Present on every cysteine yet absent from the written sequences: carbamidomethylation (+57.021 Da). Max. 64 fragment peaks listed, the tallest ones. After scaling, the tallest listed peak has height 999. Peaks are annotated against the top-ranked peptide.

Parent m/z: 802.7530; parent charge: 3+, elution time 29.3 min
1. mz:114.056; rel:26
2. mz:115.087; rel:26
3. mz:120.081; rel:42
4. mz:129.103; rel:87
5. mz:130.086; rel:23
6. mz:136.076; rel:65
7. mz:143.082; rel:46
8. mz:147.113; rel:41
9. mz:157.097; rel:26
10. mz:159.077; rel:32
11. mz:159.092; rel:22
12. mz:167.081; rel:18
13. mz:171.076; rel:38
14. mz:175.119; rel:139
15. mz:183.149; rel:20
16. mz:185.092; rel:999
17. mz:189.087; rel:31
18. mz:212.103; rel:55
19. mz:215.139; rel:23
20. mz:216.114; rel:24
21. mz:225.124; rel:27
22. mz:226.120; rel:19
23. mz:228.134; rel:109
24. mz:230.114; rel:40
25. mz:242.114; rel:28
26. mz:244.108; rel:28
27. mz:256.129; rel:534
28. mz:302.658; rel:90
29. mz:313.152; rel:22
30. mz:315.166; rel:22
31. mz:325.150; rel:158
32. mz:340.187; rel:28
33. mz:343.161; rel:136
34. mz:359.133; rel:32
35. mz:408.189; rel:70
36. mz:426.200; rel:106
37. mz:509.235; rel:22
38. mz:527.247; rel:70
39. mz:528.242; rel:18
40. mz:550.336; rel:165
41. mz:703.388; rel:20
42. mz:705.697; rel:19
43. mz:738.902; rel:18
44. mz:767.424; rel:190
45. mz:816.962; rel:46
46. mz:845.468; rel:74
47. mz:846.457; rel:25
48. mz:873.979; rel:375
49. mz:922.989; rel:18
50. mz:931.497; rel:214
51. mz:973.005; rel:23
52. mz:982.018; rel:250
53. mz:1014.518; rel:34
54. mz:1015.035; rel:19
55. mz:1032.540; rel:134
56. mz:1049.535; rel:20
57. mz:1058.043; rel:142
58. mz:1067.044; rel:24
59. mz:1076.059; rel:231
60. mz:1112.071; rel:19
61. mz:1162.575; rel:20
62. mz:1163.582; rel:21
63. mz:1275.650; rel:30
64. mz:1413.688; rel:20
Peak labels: 114.056 = b1, 115.087 = internal-AA-CO, 136.076 = Imm-Y, 143.082 = internal-AA, 157.097 = a2, 159.077 = internal-AS, 167.081 = b2-H2O, 171.076 = internal-ST-H2O, 175.119 = y1, 185.092 = b2, 189.087 = internal-ST, 212.103 = internal-AAS-H2O, 215.139 = internal-LT, 228.134 = a3, 230.114 = internal-AAS, 256.129 = b3, 315.166 = a4, 325.150 = b4-H2O, 343.161 = b4, 426.200 = b5-H2O, 527.247 = b6-H2O, 550.336 = y4, 703.388 = y12^2, 767.424 = y14^2, 816.962 = y15^2, 845.468 = y16^2, 873.979 = y17^2, 922.989 = y18-NH3^2, 931.497 = y18^2, 973.005 = y19-H2O^2, 982.018 = y19^2, 1032.540 = y20^2, 1076.059 = y21^2, 1162.575 = y10-NH3, 1163.582 = y10-NH3 isotope
Call: [+42.0106]-AAASTTDGGVGAILTAGERDYLVR
Estimated probability: 0.99
Calculated monoisotopic mass: 2405.2187 Da
Error: +7.7 ppm
Intensity explained: 82%
Bonds covered: 13 of 23
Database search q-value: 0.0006
Order not shown by the fragments: G11-A12, I13-D20, Y21-V23

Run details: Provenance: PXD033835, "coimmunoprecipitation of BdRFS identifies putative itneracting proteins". This sample is of Brachypodium distachyon origin. Experimental condition: material: leaf; health: healthy; extract: co-immunoprecipitation eluate, in-gel trypsin digest. Digest: trypsin. How were the spectra acquired? On Q Exactive HF, using HCD.